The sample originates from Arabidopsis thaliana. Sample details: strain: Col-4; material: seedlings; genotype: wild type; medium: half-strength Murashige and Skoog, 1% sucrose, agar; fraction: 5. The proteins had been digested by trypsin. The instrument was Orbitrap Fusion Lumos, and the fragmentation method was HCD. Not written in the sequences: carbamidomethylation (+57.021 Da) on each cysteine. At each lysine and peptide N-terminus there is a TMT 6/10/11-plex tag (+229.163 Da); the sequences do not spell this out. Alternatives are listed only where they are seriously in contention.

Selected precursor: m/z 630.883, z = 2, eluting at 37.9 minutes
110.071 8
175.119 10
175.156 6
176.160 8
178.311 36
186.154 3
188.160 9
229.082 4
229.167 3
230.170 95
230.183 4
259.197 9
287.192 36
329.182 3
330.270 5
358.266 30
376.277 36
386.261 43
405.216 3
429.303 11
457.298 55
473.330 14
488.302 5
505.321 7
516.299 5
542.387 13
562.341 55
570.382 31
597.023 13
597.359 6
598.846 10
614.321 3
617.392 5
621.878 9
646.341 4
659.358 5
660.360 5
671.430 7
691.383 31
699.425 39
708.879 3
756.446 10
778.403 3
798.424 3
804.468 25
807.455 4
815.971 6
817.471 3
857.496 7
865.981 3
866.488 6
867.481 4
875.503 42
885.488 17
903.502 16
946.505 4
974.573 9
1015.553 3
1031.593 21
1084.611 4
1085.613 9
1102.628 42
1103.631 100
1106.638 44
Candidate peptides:
* GVALEGEK [firm]
Mods: only the fixed ones
Molecular formula: C50[13C]8H99N11[15N]2O17
Explained intensity: 58%
Cleavages seen: 7 of 7
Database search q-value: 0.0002
Measured neutral mass: 1259.751 Da
Residues the ladder does not order: none
Ions assigned:
230.170: cleaved tag
259.197: a1
287.192: b1
358.266: a2
376.277: y1
386.261: b2
429.303: a3
457.298: b3
505.321: y2
542.387: a4
562.341: y3
570.382: b4
621.878: p-H2O(2+)
671.430: a5
691.383: y4
699.425: b5
756.446: b6
804.468: y5
857.496: y6-H2O
867.481: b7-H2O
875.503: y6
885.488: b7
974.573: y7